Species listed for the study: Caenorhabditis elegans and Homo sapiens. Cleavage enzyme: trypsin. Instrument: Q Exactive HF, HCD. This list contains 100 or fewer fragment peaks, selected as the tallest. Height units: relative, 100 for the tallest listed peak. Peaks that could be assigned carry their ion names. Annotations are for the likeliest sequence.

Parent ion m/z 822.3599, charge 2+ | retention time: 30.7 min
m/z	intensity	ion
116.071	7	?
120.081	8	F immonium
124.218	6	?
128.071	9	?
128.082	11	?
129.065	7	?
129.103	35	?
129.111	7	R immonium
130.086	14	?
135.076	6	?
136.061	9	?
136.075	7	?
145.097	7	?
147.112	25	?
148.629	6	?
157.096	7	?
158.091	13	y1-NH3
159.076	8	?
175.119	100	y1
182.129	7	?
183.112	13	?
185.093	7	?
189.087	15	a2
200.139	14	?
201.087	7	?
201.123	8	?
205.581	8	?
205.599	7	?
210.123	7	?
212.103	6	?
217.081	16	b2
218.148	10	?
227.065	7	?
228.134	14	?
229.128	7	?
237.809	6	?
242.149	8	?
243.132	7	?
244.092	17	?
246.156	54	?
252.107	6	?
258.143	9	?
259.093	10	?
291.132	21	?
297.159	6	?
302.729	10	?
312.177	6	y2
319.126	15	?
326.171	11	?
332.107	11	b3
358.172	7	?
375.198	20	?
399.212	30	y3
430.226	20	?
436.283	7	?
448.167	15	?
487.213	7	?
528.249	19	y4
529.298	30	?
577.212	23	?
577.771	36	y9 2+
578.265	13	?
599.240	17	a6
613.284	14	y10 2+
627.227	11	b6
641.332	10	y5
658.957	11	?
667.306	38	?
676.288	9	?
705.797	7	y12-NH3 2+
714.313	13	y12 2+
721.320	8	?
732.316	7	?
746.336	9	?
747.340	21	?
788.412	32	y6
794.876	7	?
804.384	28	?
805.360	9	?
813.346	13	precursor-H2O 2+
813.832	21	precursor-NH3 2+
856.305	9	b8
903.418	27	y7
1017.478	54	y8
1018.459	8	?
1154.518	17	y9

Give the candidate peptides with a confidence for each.
SEDSAHNDFIESHR
Confidence in the match: 0.99

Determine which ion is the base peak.
m/z 175.119 corresponds to y1, i.e. the last residue (R), charge 1+.